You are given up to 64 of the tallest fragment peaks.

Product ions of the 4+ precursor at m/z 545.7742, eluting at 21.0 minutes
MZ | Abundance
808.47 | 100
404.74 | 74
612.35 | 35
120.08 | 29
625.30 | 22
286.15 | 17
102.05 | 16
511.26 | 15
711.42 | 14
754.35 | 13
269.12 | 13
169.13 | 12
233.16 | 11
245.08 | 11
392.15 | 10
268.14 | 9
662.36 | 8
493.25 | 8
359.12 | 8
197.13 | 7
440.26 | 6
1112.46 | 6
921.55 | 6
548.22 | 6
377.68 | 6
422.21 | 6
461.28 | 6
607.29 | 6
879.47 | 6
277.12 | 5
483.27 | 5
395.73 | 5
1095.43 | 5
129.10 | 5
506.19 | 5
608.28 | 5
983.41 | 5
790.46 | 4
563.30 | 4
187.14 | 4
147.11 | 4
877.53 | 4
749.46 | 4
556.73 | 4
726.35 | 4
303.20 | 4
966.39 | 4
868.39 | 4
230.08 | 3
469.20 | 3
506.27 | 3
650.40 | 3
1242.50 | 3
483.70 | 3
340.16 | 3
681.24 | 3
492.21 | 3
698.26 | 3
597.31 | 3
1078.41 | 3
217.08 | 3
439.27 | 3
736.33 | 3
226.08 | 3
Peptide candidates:
- ERPGANENDEFIPVTAHGVK | possible
- ERPGANENDEFLPVTAHGVK | possible
Precursor neutral mass: 2179.068 Da
Explained peaks, assuming the first: 808.47 is y8, 404.74 is y8^2, 612.35 is y6, 120.08 is immonium F, 625.30 is b6, 286.15 is b2, 102.05 is a1, 511.26 is b5, 711.42 is y7, 754.35 is b7, 269.12 is b2-NH3, 169.13 is internal-PV-CO, 245.08 is internal-DE, 392.15 is internal-DEF, 268.14 is b2-H2O, 493.25 is b5-H2O, 359.12 is internal-END, 197.13 is internal-PV, 440.26 is y4, 1112.46 is b10, 921.55 is y9, 548.22 is b10-NH3^2, 377.68 is b7^2, 422.21 is b4-H2O, 461.28 is y9^2, 607.29 is b6-H2O, 277.12 is internal-EF, 395.73 is y8-H2O^2, 1095.43 is b10-NH3, 129.10 is y1-H2O, 506.19 is internal-NDEF, 608.28 is b6-NH3, 983.41 is b9, 790.46 is y8-H2O, 147.11 is y1, 556.73 is b10^2, 726.35 is a7, 303.20 is y3, 966.39 is b9-NH3, 868.39 is b8, 230.08 is internal-ND, 469.20 is internal-PGANE, 506.27 is internal-PVTAH, 1242.50 is b11-NH3, 483.70 is b9-NH3^2, 340.16 is internal-PGAN, 492.21 is b9^2, 597.31 is a6, 217.08 is internal-DE-CO, 736.33 is b7-H2O

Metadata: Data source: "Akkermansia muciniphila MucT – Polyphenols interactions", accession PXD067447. The sample is from Akkermansia muciniphila ATCC BAA-835. The sample: strain: MucT (ATCC BAA-835); material: cells; medium: basal medium; treatment: vehicle control; time: 21 h. Enzyme: trypsin. Fragmentation by HCD; spectra measured on Orbitrap Exploris 480.